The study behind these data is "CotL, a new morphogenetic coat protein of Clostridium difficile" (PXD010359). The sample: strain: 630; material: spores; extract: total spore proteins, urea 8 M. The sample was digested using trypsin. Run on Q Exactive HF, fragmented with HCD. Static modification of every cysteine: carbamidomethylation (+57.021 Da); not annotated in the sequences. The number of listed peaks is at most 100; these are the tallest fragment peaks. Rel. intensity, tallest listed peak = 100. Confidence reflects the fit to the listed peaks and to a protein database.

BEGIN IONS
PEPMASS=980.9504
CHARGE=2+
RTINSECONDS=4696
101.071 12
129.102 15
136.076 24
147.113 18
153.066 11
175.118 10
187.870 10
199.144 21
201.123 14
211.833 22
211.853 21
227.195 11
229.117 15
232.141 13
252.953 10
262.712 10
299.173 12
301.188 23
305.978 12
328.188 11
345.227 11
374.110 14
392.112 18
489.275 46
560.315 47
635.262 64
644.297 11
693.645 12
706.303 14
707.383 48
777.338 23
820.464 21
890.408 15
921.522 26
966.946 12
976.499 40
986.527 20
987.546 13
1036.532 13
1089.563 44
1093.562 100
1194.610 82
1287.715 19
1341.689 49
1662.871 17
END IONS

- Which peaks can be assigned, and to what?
  175.118 (y1 +R), 232.141 (y2 +G), 345.227 (y3 +I), 489.275 (y5 +GS), 560.315 (y6 +A), 707.383 (y7 +F), 820.464 (y8 +L), 921.522 (y9 +T), 1036.532 (y10 +D), 1093.562 (y11 +G), 1194.610 (y12 +T), 1341.689 (y13 +F), 229.117 (b2 +VE), 201.123 (a2), 392.112 (internal-DEM[Oxidation])

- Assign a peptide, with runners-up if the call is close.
  * VEDEM[Oxidation]FTGDTLFAGSIGR 0.99

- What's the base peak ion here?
  Identity of m/z 1093.562: y11 - the last 11 residues (GDTLFAGSIGR), charge 1+.

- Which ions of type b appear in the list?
  b2.